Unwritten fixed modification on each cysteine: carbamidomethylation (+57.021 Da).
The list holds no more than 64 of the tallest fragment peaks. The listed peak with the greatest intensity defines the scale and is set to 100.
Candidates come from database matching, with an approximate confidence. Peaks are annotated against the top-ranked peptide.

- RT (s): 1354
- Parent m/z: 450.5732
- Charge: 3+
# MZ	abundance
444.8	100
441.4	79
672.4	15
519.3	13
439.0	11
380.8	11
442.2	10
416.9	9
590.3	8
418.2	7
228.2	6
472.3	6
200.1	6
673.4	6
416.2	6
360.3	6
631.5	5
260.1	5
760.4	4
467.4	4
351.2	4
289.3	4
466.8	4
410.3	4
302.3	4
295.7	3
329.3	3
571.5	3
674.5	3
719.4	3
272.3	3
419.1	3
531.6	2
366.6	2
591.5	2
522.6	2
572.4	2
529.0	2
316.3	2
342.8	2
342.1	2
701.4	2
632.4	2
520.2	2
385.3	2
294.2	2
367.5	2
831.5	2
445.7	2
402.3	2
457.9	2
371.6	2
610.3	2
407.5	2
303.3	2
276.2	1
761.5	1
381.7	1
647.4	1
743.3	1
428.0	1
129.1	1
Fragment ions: 289.3 [y2] | 418.2 [y3] | 519.3 [y4] | 590.3 [y5] | 295.7 [y5 2+] | 719.4 [y6] | 360.3 [y6 2+] | 416.9 [y7 2+] | 631.5 [b5] | 316.3 [b5 2+] | 760.4 [b6] | 380.8 [b6 2+] | 831.5 [b7] | 466.8 [b8 2+] | 444.8 [prec-H2O 3+] | 520.2 [y4 13C] | 591.5 [y5 13C] | 632.4 [b5 13C] | 761.5 [b6 13C]
What it could be:
* FKEILEATENR	0.99
Molecular formula: C59H96N16O20 | Precursor mass error: -0.7 ppm | Backbone bonds with an ion: 6 of 10 | Precursor neutral mass: 1348.698 Da | Order taken from the database: F1-I4, N10-R11

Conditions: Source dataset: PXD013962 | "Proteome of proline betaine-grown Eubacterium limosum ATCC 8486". The biological material was derived from Eubacterium limosum. The sample: strain: ATCC 8486; material: cells; medium: defined medium with 50 mM proline betaine; treatment: growth substrate proline betaine. Proteolytic enzyme: trypsin. MS used: Orbitrap Fusion. Fragment m/z values are accurate only to about 0.5.